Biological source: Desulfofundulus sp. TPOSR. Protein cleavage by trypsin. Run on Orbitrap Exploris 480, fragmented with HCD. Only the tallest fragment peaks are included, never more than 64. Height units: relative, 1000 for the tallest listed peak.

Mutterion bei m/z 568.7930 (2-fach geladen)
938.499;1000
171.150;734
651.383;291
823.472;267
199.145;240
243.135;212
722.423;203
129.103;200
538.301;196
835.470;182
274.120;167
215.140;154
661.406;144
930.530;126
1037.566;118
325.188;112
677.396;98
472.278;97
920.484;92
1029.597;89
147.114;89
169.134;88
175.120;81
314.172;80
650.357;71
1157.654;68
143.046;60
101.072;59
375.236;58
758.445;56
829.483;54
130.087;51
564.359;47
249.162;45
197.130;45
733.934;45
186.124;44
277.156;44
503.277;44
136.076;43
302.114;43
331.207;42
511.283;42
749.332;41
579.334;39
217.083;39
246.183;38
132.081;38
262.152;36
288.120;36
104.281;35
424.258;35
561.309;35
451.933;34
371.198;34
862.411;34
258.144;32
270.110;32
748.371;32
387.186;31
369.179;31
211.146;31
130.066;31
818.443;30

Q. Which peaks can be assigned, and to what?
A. 147.114 [y1], 503.277 [y4], 650.357 [y5], 835.470 [y7], 511.283 [y8++], 302.114 [b2], 749.332 [b6], 862.411 [b7], 129.103 [y1-H2O], 130.087 [y1-NH3], 258.144 [y2-NH3], 243.135 [y4-H2O++], 818.443 [y7-NH3], 274.120 [a2], 101.072 [imm. Q]

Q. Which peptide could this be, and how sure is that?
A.
1) DWGKFDIQK (0.99)
Probable second peptide in the scan: VVDTALYLSR, 2+, precursor 568.82. Ions: 175.120 [y1], 199.145 [b2], 262.152 [y2], 314.172 [b3], 375.236 [y3], 538.301 [y4], 651.383 [y5], 722.423 [y6], 823.472 [y7], 938.499 [y8], 1037.566 [y9]